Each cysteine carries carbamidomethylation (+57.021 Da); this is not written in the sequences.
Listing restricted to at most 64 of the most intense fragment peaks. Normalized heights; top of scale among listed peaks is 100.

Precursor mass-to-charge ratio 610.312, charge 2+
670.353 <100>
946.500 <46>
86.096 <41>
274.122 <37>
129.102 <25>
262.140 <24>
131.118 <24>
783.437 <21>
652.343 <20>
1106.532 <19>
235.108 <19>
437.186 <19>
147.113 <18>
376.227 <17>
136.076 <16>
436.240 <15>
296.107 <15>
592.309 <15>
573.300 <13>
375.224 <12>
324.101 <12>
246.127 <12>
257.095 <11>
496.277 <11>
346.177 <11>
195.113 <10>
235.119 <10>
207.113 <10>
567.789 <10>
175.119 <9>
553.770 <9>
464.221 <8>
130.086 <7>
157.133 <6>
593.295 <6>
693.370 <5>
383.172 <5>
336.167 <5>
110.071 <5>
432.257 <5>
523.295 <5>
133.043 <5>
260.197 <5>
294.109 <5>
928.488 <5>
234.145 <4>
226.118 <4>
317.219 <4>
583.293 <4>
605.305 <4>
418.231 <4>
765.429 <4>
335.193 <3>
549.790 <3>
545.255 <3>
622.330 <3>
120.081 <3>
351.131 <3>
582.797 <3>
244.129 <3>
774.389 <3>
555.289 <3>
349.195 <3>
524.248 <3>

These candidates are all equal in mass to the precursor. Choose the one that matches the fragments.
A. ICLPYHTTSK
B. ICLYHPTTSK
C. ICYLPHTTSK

Result: C, ICYLPHTTSK.

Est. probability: 0.99
Marked peaks: [(86.096, "imm. L/I"), (110.071, "imm. H"), (129.102, "y1-H2O"), (130.086, "y1-NH3"), (133.043, "imm. C(cam)"), (136.076, "imm. Y"), (147.113, "y1"), (234.145, "y2"), (235.119, "int(PH)"), (246.127, "a2"), (274.122, "b2"), (296.107, "int(CY-CO)"), (324.101, "int(CY)"), (335.193, "y3"), (336.167, "int(PHT)"), (418.231, "y4-H2O"), (436.240, "y4"), (437.186, "b3"), (524.248, "int(PHTTS)"), (545.255, "y9-NH3++"), (553.770, "y9++"), (555.289, "y5-H2O"), (573.300, "y5"), (652.343, "y6-H2O"), (670.353, "y6"), (765.429, "y7-H2O"), (783.437, "y7"), (928.488, "y8-H2O"), (946.500, "y8"), (1106.532, "y9")]